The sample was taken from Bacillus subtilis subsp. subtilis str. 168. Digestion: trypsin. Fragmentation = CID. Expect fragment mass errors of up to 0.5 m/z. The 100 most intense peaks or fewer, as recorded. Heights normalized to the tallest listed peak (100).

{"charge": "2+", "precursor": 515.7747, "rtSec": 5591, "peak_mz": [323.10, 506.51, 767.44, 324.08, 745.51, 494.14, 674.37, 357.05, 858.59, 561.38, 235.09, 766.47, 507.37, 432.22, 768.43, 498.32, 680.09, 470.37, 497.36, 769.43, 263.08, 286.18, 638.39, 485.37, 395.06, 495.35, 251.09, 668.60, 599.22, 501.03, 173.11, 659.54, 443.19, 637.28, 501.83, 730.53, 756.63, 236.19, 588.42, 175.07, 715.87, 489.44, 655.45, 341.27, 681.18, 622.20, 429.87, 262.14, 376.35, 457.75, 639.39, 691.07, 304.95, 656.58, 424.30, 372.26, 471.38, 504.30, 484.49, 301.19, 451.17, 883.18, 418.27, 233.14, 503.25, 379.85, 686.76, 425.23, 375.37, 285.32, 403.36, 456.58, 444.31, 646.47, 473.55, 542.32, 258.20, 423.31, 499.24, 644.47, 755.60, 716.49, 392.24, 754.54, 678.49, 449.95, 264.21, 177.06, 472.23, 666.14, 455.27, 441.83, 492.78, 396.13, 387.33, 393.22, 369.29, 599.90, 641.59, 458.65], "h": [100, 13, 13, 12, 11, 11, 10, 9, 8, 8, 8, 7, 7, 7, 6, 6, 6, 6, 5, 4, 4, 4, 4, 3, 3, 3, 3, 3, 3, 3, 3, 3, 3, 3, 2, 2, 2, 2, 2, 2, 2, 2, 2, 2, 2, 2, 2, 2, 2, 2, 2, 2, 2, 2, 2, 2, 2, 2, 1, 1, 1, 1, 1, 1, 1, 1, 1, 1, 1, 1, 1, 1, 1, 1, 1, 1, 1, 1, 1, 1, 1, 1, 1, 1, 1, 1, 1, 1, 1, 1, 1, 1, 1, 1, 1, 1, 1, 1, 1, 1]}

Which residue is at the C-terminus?
Lysine, symbol K.

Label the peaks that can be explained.
173.11 [b1], 286.18 [b2], 357.05 [b3], 432.22 [y4], 470.37 [b4], 471.38 [b4 isotope], 506.51 [precursor-H2O^2], 561.38 [y5], 599.22 [b5], 638.39 [b6-H2O], 639.39 [b6-H2O isotope], 674.37 [y6], 745.51 [y7], 858.59 [y8]

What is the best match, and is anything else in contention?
{"[Carbamyl]-EIALEGIDK": 0.90}

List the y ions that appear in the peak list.
y4, y5, y6, y7 and y8.

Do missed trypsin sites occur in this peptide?
Zero.

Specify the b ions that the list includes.
b1, b2, b3, b4 and b5.